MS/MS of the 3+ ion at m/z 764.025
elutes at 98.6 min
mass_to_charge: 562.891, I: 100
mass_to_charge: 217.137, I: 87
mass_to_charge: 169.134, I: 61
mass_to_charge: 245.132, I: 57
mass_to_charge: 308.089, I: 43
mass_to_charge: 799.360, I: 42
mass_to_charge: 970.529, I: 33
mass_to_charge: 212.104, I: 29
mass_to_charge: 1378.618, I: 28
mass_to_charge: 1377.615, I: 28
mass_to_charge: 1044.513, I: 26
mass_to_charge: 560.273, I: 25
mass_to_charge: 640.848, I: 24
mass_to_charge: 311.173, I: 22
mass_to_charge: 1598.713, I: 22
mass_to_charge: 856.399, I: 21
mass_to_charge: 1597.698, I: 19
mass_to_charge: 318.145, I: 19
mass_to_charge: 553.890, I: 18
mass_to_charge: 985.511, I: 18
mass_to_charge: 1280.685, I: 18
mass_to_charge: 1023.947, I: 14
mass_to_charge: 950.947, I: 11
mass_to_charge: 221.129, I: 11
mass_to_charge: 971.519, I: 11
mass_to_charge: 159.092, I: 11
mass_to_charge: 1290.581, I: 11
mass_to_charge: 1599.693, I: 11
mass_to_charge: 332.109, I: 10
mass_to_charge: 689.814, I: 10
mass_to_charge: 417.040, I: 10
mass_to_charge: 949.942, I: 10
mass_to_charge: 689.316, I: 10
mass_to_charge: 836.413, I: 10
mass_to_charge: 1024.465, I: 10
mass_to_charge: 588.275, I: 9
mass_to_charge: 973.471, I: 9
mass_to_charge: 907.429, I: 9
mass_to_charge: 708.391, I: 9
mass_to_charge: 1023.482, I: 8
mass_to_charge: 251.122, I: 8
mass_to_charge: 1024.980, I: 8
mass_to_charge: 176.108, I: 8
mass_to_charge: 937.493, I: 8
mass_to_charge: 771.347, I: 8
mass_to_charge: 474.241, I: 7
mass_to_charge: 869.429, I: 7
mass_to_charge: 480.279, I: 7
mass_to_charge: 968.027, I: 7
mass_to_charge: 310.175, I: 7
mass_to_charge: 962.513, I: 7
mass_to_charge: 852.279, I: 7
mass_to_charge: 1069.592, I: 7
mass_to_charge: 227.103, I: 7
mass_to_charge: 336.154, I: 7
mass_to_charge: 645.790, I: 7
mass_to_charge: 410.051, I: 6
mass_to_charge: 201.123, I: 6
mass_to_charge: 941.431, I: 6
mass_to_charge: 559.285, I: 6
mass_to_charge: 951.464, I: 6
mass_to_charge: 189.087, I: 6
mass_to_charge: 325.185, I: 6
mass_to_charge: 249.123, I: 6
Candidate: IMFSTLGYSN(+0.98)MAHYISYYK (high, 98%)
Modifications: deamidation on N10
Monoisotopic mass: 2289.0486 Da
Matched intensity: 42%
Cleavages seen: 11 of 18
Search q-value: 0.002
Organism: Ixodes scapularis
Order not fixed by the main ion series: I1-M2, S4-L6, G7-Y8, Y14-I15, S16-Y17, Y18-K19
Fragment annotation: 217.137 -> a2, 245.132 -> b2, 799.360 -> y13^2+, 1378.618 -> y11 iso1, 1377.615 -> y11, 1044.513 -> y8, 560.273 -> y4, 1598.713 -> y13 iso1, 1597.698 -> y13, 318.145 -> FST-18 internal, 1290.581 -> y10, 1599.693 -> b14-18, 689.814 -> y11^2+ iso1, 949.942 -> y16^2+, 689.316 -> y11^2+, 836.413 -> y6, 588.275 -> y9^2+, 973.471 -> y7, 1023.482 -> y17^2+, 310.175 -> y2, 336.154 -> FST internal, 645.790 -> y10^2+, 941.431 -> y16-17^2+

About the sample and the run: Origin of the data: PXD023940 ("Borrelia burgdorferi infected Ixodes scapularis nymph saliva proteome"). Sample details: organism: Ixodes scapularis; material: saliva. Protein cleavage by trypsin. Acquisition was done on Q Exactive.